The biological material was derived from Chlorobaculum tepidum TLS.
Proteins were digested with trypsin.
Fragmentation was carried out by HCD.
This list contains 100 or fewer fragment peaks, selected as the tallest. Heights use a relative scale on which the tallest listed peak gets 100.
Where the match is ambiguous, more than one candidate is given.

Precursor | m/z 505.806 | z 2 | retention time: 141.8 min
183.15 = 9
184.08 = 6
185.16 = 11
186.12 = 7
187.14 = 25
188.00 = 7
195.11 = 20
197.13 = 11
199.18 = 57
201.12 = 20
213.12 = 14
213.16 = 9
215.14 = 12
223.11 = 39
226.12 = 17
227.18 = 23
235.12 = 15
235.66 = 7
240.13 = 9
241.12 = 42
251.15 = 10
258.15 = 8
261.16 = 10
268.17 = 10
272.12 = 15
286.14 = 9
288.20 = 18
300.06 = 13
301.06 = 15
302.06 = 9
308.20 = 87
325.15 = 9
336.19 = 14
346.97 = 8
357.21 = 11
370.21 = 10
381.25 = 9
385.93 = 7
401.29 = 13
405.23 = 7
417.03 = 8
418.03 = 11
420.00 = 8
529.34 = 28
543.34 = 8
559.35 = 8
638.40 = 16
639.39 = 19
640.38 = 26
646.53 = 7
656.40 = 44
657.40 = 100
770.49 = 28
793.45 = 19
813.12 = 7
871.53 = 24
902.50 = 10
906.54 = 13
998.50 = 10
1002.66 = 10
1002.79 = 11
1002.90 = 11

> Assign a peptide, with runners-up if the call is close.
#1 (+42.01)-PTIQQLIR	99%

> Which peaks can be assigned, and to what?
* 288.20 = y2 +IR
* 401.29 = y3 +L
* 529.34 = y4 +Q
* 657.40 = y5 +Q
* 770.49 = y6 +I
* 871.53 = y7 +T
* 241.12 = b2 +(+42.01)-PT
* 640.38 = y5-NH3
* 223.11 = b2-H2O
* 336.19 = b3-H2O
* 213.12 = a2
* 370.21 = internal IQQ
Probable second peptide in the scan: LLVDGIIHPVAIEK (3+, m/z 506.31): b2 227.18, y5 559.35, y6 656.40, y7 793.45, y8 906.54